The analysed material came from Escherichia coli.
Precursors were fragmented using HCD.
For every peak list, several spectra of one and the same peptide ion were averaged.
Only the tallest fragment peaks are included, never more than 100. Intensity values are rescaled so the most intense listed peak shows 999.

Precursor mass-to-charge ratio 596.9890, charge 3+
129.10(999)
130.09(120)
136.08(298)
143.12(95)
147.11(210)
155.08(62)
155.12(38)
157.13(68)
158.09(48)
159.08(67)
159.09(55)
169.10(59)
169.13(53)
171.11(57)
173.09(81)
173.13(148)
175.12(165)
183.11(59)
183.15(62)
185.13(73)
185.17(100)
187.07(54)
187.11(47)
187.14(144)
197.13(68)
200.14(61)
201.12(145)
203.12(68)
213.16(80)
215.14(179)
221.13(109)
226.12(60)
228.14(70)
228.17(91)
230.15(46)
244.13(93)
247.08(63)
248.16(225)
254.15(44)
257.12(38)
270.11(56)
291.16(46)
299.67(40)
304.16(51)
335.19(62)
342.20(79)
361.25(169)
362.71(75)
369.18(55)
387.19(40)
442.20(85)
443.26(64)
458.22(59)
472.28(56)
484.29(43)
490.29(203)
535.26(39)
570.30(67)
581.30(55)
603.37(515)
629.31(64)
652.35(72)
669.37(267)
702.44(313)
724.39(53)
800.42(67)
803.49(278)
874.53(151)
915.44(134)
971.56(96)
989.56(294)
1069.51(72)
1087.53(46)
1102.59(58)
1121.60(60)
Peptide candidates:
- VKAGQNAMDATVLEITK, probability 99%
Modified residues: none
Molecular formula: C76H133N21O26S
Matched intensity: 74%
From protein: RNA chaperone ProQ (proQ, P45577)
Location: 194-210
Taxon: Escherichia coli
Explained peaks: 129.10 -> y1-H2O, 130.09 -> y1-NH3, 147.11 -> y1, 155.08 -> internal AT-H2O, 159.08 -> internal DA-CO, 173.09 -> internal AT, 173.13 -> internal TV-CO, 183.11 -> internal TV-H2O, 185.17 -> internal VL-CO, 187.07 -> internal DA, 187.14 -> internal IT-CO, 197.13 -> internal IT-H2O, 200.14 -> internal KA, 201.12 -> internal TV, 213.16 -> internal VL, 215.14 -> internal IT, 228.17 -> b2, 230.15 -> y2-H2O, 247.08 -> internal MD, 248.16 -> y2, 257.12 -> internal AGQ, 291.16 -> b6-NH3^2, 299.67 -> b6^2, 335.19 -> b7^2, 342.20 -> internal VLE, 361.25 -> y3, 387.19 -> internal DATV, 443.26 -> internal TVLE, 458.22 -> b9^2, 472.28 -> y4-H2O, 484.29 -> b5, 490.29 -> y4, 535.26 -> b11-H2O^2, 581.30 -> b6-NH3, 603.37 -> y5, 652.35 -> b7-NH3, 669.37 -> b7, 702.44 -> y6, 800.42 -> b8, 803.49 -> y7, 874.53 -> y8, 915.44 -> b9, 989.56 -> y9, 1069.51 -> b11-H2O, 1087.53 -> b11, 1102.59 -> y10-H2O